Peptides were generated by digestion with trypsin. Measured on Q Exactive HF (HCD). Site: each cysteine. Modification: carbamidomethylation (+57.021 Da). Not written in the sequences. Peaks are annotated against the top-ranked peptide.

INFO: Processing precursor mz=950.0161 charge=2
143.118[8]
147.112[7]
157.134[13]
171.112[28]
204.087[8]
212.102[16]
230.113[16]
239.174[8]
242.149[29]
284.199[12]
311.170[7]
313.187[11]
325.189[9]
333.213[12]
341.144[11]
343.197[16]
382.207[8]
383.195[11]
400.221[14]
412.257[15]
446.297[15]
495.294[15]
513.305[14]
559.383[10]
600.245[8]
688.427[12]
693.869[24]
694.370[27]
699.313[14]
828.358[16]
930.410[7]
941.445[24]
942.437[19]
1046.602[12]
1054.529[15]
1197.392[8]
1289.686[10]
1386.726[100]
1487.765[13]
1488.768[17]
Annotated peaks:
y(1): 147.112
y(3): 333.213
y(4): 446.297
y(5): 559.383
y(6): 688.427
y(9): 1046.602
y(12): 1289.686
y(13): 1386.726
y(13)(2+): 693.869
y(14): 1487.765
b(2): 171.112
b(3): 284.199
b(4): 412.257
b(5): 513.305
b(5)-H2O: 495.294
a(2): 143.118
PGG internal: 212.102
QT internal: 230.113
IQ internal: 242.149
AIQ internal: 313.187
IQT-H2O internal: 325.189
PGGE internal: 341.144
IQT internal: 343.197
PGGEMQ internal: 600.245
y(13)(2+) iso1: 694.370
y(14) iso1: 1488.768
Possible identities:
1. VAIQTPGGEMQVEIISVK (0.99)
Calculated mass: 1898.0183 Da
Precursor mass error: -0.3 ppm
Explained intensity: 73%
Bonds covered: 11 of 17
Precursor neutral mass: 1898.018 Da
Order not shown by the fragments: V1-A2, G7-E9, M10-V12, S16-V17